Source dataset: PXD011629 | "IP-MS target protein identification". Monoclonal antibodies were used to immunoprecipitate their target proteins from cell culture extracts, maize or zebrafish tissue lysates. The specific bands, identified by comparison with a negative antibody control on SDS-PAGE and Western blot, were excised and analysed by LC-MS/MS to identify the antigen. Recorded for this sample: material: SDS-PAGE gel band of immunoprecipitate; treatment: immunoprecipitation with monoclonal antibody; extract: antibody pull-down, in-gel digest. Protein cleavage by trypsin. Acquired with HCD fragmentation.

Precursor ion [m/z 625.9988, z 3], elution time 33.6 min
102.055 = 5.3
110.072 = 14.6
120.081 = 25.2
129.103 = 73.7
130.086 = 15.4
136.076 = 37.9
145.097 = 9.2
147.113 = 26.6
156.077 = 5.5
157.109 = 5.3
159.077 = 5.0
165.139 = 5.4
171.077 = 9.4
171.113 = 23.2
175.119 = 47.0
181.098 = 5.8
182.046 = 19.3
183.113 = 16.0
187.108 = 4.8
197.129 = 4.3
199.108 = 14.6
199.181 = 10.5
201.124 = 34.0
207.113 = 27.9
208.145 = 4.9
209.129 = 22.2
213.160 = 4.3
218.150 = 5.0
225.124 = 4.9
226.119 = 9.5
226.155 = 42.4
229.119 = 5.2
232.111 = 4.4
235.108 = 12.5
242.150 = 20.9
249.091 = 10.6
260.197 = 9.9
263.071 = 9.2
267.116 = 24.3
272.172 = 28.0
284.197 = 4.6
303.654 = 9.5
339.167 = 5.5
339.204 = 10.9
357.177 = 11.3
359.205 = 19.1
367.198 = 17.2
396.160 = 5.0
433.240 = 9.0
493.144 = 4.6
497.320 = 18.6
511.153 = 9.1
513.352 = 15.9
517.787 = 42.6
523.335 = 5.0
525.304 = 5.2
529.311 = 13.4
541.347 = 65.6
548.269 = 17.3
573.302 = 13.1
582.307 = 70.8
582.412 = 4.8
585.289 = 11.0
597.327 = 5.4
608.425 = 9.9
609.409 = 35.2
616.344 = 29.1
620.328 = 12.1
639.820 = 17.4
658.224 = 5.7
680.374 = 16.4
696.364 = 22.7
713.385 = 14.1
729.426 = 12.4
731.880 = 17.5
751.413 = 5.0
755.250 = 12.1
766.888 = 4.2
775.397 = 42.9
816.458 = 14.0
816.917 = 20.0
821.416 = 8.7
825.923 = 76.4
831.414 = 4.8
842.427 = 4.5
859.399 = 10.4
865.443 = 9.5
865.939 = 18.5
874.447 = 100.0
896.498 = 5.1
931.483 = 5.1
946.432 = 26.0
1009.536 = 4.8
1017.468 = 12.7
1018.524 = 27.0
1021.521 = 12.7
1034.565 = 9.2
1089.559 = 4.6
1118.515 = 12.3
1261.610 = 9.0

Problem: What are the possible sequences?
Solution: KPTSALDEPVSHWRPR - 0.99

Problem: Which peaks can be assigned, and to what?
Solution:
m/z 102.06: immonium E
m/z 110.07: immonium H
m/z 157.11: y1-H2O
m/z 159.08: int(SA)
m/z 175.12: y1
m/z 187.11: int(VS)
m/z 197.13: int(PV)
m/z 199.11: b4-NH3^2
m/z 201.12: int(LD-CO)
m/z 208.15: b2-H2O
m/z 209.13: b2-NH3
m/z 226.16: b2
m/z 229.12: int(LD)
m/z 272.17: y2
m/z 357.18: int(PTSA)
m/z 517.79: y8^2
m/z 573.30: y9-H2O^2
m/z 582.31: y9^2
m/z 585.29: int(PTSALD)
m/z 597.33: y4-NH3
m/z 620.33: p-NH3^3
m/z 639.82: y10^2
m/z 696.36: y11^2
m/z 713.39: b7
m/z 731.88: y12^2
m/z 751.41: y5
m/z 766.89: y13-NH3^2
m/z 775.40: y13^2
m/z 816.92: y14-H2O^2
m/z 821.42: y6-NH3
m/z 825.92: y14^2
m/z 842.43: b8
m/z 865.44: y15-H2O^2
m/z 865.94: y15-NH3^2
m/z 874.45: y15^2
m/z 1021.52: b10-NH3
m/z 1034.57: y8
m/z 1261.61: y10-NH3

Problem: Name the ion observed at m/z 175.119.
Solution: The peak at m/z 175.119 belongs to y1, i.e. the last residue (R), charge 1+.

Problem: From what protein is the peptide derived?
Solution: Lipid scramblase CLPTM1L (CLPTM1L, Q96KA5, Homo sapiens), residues 158 to 173.

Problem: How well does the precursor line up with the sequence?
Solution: Taking 625.9990 as the calculated m/z, the error equals -0.3 ppm.